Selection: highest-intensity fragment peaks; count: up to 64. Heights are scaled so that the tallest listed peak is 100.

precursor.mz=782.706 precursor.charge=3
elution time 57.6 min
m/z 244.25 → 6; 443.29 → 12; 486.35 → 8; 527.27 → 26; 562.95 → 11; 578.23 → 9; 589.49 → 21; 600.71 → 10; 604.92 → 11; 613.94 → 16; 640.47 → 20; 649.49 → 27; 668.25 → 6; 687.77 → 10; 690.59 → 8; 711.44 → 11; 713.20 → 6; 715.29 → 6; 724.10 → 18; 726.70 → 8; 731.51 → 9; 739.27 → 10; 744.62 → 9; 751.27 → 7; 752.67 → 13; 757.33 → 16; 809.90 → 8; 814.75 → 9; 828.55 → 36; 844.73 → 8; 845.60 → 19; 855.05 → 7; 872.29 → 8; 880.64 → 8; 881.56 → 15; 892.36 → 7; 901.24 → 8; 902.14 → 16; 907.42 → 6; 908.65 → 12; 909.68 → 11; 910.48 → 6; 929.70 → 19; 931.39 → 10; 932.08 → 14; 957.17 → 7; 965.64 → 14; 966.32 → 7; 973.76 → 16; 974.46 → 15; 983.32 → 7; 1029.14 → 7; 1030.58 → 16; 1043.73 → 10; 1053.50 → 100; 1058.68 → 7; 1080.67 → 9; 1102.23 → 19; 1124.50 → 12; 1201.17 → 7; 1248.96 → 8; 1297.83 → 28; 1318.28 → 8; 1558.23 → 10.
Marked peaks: 244.25 (y_2) | 486.35 (y_4) | 640.47 (b_6-H2O) | 687.77 (b_13²⁺) | 744.62 (y_20³⁺) | 828.55 (y_7-NH3) | 845.60 (y_7) | 931.39 (b_17²⁺) | 973.76 (y_8 or y_17²⁺) | 1030.58 (y_9)
Leading candidate: DTALEQKDQASEGKDEDLEPK - high, 90%
PTMs: none
Elemental formula: C96H156N26O42
Calculated monoisotopic mass: 2345.0870 Da
Intensity explained: 18%
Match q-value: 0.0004
Source protein: Microtubule associated protein 1A (MAP1A, A0A3Q1M9Z4)
Species: Bos taurus
Measured neutral mass: 2345.096 Da

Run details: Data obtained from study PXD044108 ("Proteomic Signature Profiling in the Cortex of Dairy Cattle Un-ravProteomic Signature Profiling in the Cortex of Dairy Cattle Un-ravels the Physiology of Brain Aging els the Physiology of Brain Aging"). The sample analysed here came from Bos taurus. Experimental condition: material: brain cortex; health: healthy; treatment: adult (7-12 years). Digestion was done with trypsin. Fragmentation by CID; spectra measured on LTQ Orbitrap. Expect fragment mass errors of up to 0.5 m/z.